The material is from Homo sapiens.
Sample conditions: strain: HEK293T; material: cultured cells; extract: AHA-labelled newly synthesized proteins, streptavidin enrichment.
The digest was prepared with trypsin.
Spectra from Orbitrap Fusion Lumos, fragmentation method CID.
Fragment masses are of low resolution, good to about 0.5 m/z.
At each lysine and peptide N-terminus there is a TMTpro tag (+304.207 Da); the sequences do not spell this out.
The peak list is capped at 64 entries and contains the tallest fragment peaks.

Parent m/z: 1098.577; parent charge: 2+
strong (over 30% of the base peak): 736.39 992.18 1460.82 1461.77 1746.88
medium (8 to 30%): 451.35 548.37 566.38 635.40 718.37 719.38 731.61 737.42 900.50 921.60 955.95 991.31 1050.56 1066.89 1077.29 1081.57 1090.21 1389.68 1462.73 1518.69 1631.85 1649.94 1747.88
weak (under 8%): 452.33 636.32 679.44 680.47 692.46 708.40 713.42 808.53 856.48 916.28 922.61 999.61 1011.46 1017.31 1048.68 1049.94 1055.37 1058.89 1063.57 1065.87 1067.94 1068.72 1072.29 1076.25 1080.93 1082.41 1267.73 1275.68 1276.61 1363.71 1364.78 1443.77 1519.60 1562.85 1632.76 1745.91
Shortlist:
1. NESTPPSEELELDK | almost certain
Chemical formula: C82[13C]14H156N18[15N]4O35; Monoisotopic mass: 2195.1455 Da; Bond coverage: 10 of 13; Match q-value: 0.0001; Protein: tRNA methyltransferase 10 homolog C (TRMT10C, Q7L0Y3); Position in protein: 52-65; Precursor neutral mass: 2195.139 Da
Annotation: y1 +K at 451.35; y2 +D at 566.38; y3 +L at 679.44; y4 +E at 808.53; y5 +L at 921.60; y6 +E at 1050.56; y9 +PSE at 1363.71; y10 +P at 1460.82; b2 +NE at 548.37; b3 +S at 635.40; b4 +T at 736.39; b9 at 1275.68; b13 at 1745.91; y10-NH3 at 1443.77; y12-NH3 at 1631.85; b4-H2O at 718.37; b7-H2O at 999.61; a4 at 708.40; y1 iso1 at 452.33; y5 iso1 at 922.61; b9 iso1 at 1276.61; y12-NH3 iso1 at 1632.76